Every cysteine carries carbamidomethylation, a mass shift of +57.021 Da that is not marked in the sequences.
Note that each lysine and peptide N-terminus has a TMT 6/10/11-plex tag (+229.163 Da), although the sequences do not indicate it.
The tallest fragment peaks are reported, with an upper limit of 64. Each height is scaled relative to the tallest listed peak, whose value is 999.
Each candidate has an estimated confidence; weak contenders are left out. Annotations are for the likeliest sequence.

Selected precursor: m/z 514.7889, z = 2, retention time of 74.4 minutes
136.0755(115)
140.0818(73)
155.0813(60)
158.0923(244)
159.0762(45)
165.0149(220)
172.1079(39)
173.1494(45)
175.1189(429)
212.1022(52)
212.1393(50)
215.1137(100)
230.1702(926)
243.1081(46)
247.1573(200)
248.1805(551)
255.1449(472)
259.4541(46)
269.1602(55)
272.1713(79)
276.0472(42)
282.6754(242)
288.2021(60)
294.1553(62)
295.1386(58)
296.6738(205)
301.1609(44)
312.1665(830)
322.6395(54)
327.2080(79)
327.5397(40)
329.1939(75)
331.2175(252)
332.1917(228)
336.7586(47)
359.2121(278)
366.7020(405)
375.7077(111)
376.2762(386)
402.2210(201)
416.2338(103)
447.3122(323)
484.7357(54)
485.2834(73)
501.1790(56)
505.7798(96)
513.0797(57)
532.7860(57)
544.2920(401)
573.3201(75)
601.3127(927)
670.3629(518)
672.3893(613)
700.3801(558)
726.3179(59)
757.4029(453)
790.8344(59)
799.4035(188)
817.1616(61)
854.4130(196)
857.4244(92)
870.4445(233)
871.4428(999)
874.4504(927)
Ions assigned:
- y1, 175.1189
- y2, 272.1713
- y3, 329.1939
- y5, 485.2834
- y7, 670.3629
- b1, 359.2121
- b2, 416.2338
- b3, 544.2920
- b4, 601.3127
- b5, 700.3801
- b6, 757.4029
- y1-NH3, 158.0923
- y2-NH3, 255.1449
- y3-NH3, 312.1665
- a1, 331.2175
- a4, 573.3201
- a5, 672.3893
- precursor-H2O++, 505.7798
- int GQG, 243.1081
- tag ion, 230.1702
ID: EGQGVGPR
Reliability: 99%
Other possibilities: -
Modifications: only the fixed ones
Molecular formula: C40[13C]4H74N13[15N]O14
Calculated mass: 1027.5613 Da
Bonds covered: 7 of 7
Taxon: Homo sapiens
Order taken from the database: none

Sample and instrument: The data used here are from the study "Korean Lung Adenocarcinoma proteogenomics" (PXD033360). Sample origin: Homo sapiens. Conditions of this sample: material: lung tissue; clinical group: never-smoker lung adenocarcinoma without EGFR or ALK alteration; extract: tryptic peptides, high-pH reversed-phase fraction, global proteome; fraction: 11. The protease used was trypsin. Spectra were recorded on Q Exactive using HCD fragmentation.